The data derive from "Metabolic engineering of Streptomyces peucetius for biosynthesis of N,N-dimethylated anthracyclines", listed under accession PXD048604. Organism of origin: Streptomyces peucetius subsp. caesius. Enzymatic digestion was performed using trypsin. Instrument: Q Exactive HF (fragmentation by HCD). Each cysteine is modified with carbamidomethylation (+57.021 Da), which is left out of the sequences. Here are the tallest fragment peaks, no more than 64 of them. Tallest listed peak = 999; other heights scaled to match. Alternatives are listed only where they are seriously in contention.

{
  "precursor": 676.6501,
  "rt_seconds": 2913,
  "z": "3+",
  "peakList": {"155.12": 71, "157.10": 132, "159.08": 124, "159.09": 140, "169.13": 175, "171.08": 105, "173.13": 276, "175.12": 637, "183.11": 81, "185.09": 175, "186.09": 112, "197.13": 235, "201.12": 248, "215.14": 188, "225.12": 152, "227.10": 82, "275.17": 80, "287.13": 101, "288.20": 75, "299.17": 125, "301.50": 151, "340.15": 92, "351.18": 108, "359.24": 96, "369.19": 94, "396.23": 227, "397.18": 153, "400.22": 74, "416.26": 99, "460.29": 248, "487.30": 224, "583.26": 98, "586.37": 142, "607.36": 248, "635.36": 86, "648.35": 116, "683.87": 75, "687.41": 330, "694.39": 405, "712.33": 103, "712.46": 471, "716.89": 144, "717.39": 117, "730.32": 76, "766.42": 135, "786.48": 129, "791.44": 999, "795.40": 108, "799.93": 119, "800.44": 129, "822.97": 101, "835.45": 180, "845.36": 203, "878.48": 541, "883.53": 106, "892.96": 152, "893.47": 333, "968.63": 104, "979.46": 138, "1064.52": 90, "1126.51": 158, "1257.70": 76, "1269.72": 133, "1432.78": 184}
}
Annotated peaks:
- y1, 175.12
- y2, 288.20
- y3, 359.24
- y4, 460.29
- y5, 607.36
- y6, 694.39
- y7, 791.44
- y7^2, 396.23
- y8, 878.48
- b2, 159.08
- b4, 397.18
- b5, 583.26
- b6, 730.32
- b7, 845.36
- a4, 369.19
- Imm-W, 159.09
Rank 1: GTTHWFDM(+15.99)GTSPSFTAIR, secure, 99%
Chemical formula: C90H130N24O28S
Calculated monoisotopic mass: 2026.9207 Da
Precursor error: +3.8 ppm
Explained intensity: 38%
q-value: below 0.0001